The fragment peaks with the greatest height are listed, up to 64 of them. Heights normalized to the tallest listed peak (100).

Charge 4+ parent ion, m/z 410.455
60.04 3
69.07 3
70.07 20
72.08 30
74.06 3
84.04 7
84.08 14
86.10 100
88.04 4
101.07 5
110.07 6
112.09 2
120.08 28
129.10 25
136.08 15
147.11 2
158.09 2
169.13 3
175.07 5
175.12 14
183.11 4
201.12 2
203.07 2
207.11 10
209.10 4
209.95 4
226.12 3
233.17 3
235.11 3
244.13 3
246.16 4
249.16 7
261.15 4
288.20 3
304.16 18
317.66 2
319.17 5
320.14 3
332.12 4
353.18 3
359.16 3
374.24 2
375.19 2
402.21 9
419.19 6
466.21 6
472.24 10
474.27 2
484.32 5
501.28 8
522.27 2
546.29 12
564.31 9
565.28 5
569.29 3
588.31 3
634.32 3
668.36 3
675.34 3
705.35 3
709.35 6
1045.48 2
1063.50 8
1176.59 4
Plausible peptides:
1. LDSFIKDDASKDER 0.98
Molecular formula: C69H111N19O27
Calculated monoisotopic mass: 1637.7897 Da
Backbone bonds with an ion: 7 of 13
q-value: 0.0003
Protein match: Putative Surface associated S-layer protein (NCAV_0188, A0A2K5AP17)
Position in protein: 272-285
Annotated peaks: immonium L/I (86.10), immonium F (120.08), y2 (304.16), immonium K-NH3 (84.08), y1 (175.12), internal-IKDD (472.24), y9 (1063.50), immonium E-H2O (84.04), y3 (419.19), immonium D (88.04), y10 (1176.59), y6++ (353.18), immonium S (60.04), internal-KDD (359.16), y6 (705.35), y5 (634.32), immonium R-NH3 (112.09), y1-NH3 (158.09), y9-H2O (1045.48), a2 (201.12), y5++ (317.66)

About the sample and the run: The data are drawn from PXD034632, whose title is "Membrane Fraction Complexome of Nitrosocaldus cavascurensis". Species sampled: Candidatus Nitrosocaldus cavascurensis. Experimental condition: material: cell membrane fraction; medium: freshwater medium with 1 mM ammonium chloride and 1 mM pyruvate; setting: bioreactor batch culture at 68 °C, pH 7.0; extract: n-dodecyl-beta-D-maltoside solubilized membrane proteins, blue-native PAGE gel bands. The enzyme used for digestion was trypsin. MS used: Q Exactive HF. Charge deconvolution was applied to those fragments whose charge was readable.